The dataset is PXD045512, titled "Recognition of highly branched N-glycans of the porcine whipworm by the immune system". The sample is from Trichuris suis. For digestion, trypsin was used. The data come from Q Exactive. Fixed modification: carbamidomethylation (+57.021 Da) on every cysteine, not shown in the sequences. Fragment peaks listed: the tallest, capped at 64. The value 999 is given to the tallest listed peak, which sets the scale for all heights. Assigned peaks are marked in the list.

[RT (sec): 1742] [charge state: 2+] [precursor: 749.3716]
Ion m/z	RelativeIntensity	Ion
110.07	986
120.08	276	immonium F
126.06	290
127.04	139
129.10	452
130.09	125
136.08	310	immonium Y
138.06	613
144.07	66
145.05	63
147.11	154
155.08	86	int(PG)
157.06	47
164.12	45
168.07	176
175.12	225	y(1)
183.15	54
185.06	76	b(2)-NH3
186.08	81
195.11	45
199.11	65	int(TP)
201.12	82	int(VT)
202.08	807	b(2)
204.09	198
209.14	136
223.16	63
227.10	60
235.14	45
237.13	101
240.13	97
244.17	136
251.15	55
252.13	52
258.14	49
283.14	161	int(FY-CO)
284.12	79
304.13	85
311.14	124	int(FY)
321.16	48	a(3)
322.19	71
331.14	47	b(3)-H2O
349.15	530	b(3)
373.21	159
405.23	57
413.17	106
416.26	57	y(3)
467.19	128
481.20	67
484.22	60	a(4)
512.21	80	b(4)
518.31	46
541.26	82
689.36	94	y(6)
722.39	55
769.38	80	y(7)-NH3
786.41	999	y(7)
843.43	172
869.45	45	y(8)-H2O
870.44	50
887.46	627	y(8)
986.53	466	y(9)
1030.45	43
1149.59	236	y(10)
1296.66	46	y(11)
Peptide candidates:
1. SNFYVTPGSEQIR (confidence 99%)
Modifications: none | Chemical formula: C66H100N18O22 | Theoretical neutral mass: 1496.7260 Da | Mass error: +1.8 ppm | Share of listed intensity explained: 50% | Cleavages seen: 8 of 12 | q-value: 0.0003 | From protein: Aconitate hydratase, mitochondrial (M513_03742, A0A085NGY1) | Protein positions: 419-431 | Neutral mass: 1496.729 Da | Residues the ladder does not order: S1-N2, G8-E10, Q11-I12